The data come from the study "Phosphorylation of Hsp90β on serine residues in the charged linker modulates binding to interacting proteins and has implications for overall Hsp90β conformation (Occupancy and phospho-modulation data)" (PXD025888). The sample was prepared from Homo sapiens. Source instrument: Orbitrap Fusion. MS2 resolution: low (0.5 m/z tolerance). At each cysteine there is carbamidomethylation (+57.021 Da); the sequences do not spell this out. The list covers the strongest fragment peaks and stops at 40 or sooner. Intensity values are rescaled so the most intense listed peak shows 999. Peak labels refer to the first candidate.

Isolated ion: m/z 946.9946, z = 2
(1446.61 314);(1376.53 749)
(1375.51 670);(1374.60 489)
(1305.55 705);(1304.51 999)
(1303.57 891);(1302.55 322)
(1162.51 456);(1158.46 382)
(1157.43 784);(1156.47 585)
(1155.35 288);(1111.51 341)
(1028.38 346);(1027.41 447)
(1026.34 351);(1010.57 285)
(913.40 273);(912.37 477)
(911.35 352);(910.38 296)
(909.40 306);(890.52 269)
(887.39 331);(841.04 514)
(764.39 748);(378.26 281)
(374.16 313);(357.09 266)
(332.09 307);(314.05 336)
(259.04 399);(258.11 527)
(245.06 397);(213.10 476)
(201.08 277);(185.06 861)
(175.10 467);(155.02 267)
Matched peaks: none
Rank 1: unknown